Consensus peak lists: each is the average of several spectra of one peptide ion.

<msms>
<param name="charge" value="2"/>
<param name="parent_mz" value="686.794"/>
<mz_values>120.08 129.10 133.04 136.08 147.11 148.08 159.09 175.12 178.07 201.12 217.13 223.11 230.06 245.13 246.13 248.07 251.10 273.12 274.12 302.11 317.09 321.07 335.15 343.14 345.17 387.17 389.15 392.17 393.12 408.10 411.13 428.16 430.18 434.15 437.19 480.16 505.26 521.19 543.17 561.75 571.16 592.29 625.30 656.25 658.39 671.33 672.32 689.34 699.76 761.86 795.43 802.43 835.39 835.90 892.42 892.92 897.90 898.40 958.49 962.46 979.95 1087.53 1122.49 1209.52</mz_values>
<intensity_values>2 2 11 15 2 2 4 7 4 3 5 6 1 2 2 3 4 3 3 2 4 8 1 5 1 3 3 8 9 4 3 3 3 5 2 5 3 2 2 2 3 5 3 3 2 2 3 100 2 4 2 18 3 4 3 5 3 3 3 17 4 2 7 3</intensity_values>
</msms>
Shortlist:
1. YSC(+57.02)C(+57.02)LPSLGC(+57.02)R, high, 99%
Modifications: carbamidomethylation on C3, carbamidomethylation on C4 and carbamidomethylation on C10; Intensity explained: 72%; Cleavages seen: 10 of 10; Protein match: Keratin, type I cuticular Ha4 (KRT34, O76011); Protein positions: 3-13; Taxon: Homo sapiens; Order not fixed by the main ion series: none
Peak identities: 133.04 (immonium C(cam)), 136.08 (immonium Y), 175.12 (y1), 201.12 (int. SL), 223.11 (a2), 230.06 (int. SC(+57.02)-H2O), 246.13 (int. C(+57.02)L-CO), 248.07 (int. SC(+57.02)), 251.10 (b2), 274.12 (int. C(+57.02)L), 321.07 (int. C(+57.02)C(+57.02)), 335.15 (y2), 345.17 (y6 2+), 392.17 (y3), 393.12 (b3-H2O), 408.10 (int. SC(+57.02)C(+57.02)), 411.13 (b3), 434.15 (int. C(+57.02)C(+57.02)L), 505.26 (y4), 521.19 (int. SC(+57.02)C(+57.02)L), 543.17 (a4), 561.75 (y9 2+), 571.16 (b4), 592.29 (y5), 671.33 (y6-H2O), 672.32 (y6-NH3), 689.34 (y6), 802.43 (y7), 962.46 (y8), 1122.49 (y9), 1209.52 (y10)

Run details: The analysed material came from Homo sapiens. For these spectra the fragmentation method was HCD.